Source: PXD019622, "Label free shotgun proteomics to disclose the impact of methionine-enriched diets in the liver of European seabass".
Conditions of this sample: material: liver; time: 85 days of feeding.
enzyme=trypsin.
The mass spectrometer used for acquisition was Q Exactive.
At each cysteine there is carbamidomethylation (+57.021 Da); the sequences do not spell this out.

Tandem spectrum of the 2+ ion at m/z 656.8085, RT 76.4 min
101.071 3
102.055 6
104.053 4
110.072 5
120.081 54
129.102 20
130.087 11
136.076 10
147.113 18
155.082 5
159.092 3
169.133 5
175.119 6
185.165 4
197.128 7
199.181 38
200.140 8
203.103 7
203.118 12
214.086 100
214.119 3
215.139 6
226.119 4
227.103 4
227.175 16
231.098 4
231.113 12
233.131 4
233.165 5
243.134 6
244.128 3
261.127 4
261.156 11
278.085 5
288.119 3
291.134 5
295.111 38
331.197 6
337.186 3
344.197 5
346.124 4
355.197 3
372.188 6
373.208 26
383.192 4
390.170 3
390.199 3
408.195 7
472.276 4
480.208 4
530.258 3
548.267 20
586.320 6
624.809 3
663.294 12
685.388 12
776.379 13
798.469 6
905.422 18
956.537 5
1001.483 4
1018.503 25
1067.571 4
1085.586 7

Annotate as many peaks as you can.
120.081: imm(F), 295.111: b2, 1018.503: y9, 548.267: y5, 129.102: y1-H2O, 147.113: y1, 905.422: y8, 776.379: y7, 231.113: b2-CH4SO, 663.294: y6, 261.156: y2, 130.087: y1-NH3, 408.195: b3, 372.188: y3-H2O, 586.320: b5-CH4SO, 102.055: imm(E), 344.197: b3-CH4SO, 104.053: imm(M), 1001.483: y9-NH3, 244.128: y2-NH3, 390.199: y3, 624.809: p-CH4SO^2+, 288.119: int GTE, 390.170: int M[Oxidation]LE, 530.258: y5-H2O

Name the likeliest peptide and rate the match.
FM[Oxidation]LELDGTENK
Match probability: 99%
Competing matches: none close

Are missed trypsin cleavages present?
No.